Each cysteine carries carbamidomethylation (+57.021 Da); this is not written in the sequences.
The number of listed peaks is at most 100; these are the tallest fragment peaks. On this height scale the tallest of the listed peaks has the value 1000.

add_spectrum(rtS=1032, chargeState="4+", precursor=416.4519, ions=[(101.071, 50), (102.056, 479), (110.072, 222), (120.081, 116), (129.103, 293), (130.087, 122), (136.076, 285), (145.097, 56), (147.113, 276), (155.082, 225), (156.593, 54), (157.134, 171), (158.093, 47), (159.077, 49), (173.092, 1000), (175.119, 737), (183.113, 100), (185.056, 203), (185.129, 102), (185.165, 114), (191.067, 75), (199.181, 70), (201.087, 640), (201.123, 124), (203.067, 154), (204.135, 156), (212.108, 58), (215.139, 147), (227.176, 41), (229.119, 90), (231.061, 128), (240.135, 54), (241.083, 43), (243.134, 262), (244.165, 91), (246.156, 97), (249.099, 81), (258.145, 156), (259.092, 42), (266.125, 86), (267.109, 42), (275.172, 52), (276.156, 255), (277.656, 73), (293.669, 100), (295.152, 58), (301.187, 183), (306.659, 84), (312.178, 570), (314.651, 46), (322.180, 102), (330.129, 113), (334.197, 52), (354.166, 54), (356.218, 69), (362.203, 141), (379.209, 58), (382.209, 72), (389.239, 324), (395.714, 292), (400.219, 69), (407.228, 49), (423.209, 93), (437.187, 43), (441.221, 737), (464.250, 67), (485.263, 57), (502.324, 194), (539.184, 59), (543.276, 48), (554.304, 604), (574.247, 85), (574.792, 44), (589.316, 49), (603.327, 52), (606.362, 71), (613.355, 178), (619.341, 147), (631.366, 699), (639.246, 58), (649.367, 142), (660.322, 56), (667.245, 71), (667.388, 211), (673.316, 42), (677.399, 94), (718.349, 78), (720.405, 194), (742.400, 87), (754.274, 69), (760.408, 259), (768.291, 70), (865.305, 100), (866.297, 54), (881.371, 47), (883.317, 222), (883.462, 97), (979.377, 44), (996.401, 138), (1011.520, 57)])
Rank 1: IDDGNHQSELIEHR - very high
Mods: none
Elemental formula: C68H107N23O26
Calculated mass: 1661.7758 Da
Precursor mass error: +1.6 ppm
Matched intensity: 31%
Backbone bonds with an ion: 10 of 13
Protein: Spectrin alpha chain, non-erythrocytic 1-like (LOC116308157, A0A6P8J9G7)
Position in protein: 1883-1896
Peptide ends: one end was not made by the enzyme
Residues the ladder does not order: I1-D2, G4-N5, S8-E9
Fragment ions: y3+ (441.221); y1+ (175.119); y4+ (554.304); y2+ (312.178); imm E (102.056); imm H (110.072); y5+ (667.388); b9+ (996.401); a2+ (201.123); y7+ (883.462); y3-H2O+ (423.209); b2+ (229.119); y4++ (277.656); internal ELI (356.218); y3-H2O++ (212.108); y2-NH3+ (295.152); internal ELIE (485.263); y8+ (1011.520); y11++ (660.322); y2++ (156.593); y5++ (334.197); imm Q (101.071); y1-NH3+ (158.093); y9++ (574.792); b9-NH3+ (979.377); internal GNHQ (437.187)

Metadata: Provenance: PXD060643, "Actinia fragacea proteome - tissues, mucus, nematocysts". Organism(s): Actinia fragacea. Sample details: extract: SDT buffer protein extract, trypsin digest. Proteins were cut into peptides with trypsin. Mass spectrometer: Q Exactive HF. Fragmentation method: HCD.